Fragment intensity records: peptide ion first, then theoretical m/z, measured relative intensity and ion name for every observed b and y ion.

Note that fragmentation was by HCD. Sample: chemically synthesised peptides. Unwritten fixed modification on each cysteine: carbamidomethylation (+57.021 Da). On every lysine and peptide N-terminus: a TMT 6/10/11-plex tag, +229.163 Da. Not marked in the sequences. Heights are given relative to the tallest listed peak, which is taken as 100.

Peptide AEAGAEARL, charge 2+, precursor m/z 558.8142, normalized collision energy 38
132.102 4 y1
288.203 4 y2
301.207 21 b1
359.240 90 y3
430.250 31 b2
488.283 2 y4
493.267 41 b8 2+
501.287 15 b3
558.308 81 b4
559.320 16 y5
616.341 10 y6
629.346 57 b5
687.378 27 y7
758.388 100 b6
816.421 18 y8
829.425 20 b7

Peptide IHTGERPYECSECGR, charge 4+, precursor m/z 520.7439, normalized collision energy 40
175.119 28 y1
196.589 1 y3 2+
232.140 23 y2
240.660 32 b2 2+
291.184 9 b3 2+
308.514 2 b6 3+
319.695 3 b4 2+
343.254 100 b1
384.216 3 b5 2+
392.171 71 y3
395.219 2 b8 3+
438.233 8 b9 3+
462.267 9 b6 2+
480.313 34 b2
510.793 3 b7 2+
521.214 36 y4
579.221 3 y9 2+
592.325 12 b8 2+
608.246 56 y5
638.382 1 b4
656.846 31 b9 2+
721.793 5 y11 2+
736.861 4 b10 2+
750.304 40 y12 2+
767.425 7 b5
768.276 31 y6
780.377 2 b11 2+
800.828 30 y13 2+
897.319 9 y7
923.526 1 b6
1060.382 6 y8
1157.435 25 y9

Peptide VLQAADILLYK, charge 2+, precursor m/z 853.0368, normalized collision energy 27
329.239 100 b1
376.276 65 y1
442.323 64 b2
539.339 63 y2
570.381 49 b3
641.418 35 b4
652.423 37 y3
688.921 2 y10 2+
712.456 22 b5
765.507 29 y4
827.482 55 b6
878.591 36 y5
940.567 19 b7
993.618 13 y6
1053.651 16 b8
1064.655 15 y7
1135.692 14 y8
1166.735 15 b9
1263.751 9 y9
1329.798 5 b10
1376.835 11 y10

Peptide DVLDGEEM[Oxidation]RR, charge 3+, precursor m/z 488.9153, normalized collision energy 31
166.114 5 y2 2+
175.119 23 y1
239.631 14 y3 2+
304.153 9 y4 2+
331.220 3 y2
345.197 22 b1
397.185 63 y6 2+
444.266 68 b2
454.698 19 y7 2+
557.350 45 b3
560.774 9 y9 2+
645.813 3 b9 2+
672.377 100 b4
729.398 22 b5
858.441 15 b6
987.483 12 b7

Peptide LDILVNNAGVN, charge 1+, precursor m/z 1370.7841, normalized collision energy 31
343.254 8 b1
360.188 1 y4
458.281 59 b2
571.365 58 b3
684.449 100 b4
783.518 73 b5
897.561 39 b6
1011.604 38 b7
1082.641 33 b8
1139.662 35 b9
1238.731 26 b10

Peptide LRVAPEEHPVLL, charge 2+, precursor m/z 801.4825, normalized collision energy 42
132.102 2 y1
245.186 19 y2
343.254 9 b1
441.307 5 y4
448.282 23 b6 2+
512.803 76 b7 2+
581.333 100 b8 2+
629.859 24 b9 2+
630.359 7 y11 2+
669.461 10 b4
895.556 38 b6
1024.599 98 b7
1161.658 28 b8

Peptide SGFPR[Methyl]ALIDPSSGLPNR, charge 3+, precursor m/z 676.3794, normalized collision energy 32
175.119 4 y1
386.215 2 y3
394.734 2 b5 2+
414.222 2 y8 2+
521.292 3 b3
543.337 1 b8 2+
556.320 1 y5
600.851 100 b9 2+
643.352 1 y6
730.384 1 y7
764.920 5 b13 2+
821.462 6 b14 2+
827.437 39 y8
927.010 2 b16 2+
942.464 2 y9
1055.548 1 y10